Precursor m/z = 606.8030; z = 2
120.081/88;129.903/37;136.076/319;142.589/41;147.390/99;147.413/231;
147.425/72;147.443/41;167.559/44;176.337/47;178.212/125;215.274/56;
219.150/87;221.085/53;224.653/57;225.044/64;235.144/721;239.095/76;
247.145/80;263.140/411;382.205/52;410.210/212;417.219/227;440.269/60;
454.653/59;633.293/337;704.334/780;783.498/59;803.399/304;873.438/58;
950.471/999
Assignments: y4 (417.22), y6 (633.29), y7 (704.33), y8 (803.40), y9 (950.47), b2 (263.14), b3 (410.21), a2 (235.14), int(VF-CO) (219.15), int(VF) (247.15), imm F (120.08), imm Y (136.08)
ID: YVFVATDGNAR (99%)
Molecular formula: C54H81N15O17
Bond coverage: 5 of 10
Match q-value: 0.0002
Precursor neutral mass: 1211.591 Da

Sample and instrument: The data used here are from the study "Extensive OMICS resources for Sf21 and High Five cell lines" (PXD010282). Species in the dataset: Spodoptera frugiperda and Trichoplusia ni. Proteins were digested with trypsin. Where isotope peaks gave a fragment's charge, it was converted to its singly charged m/z.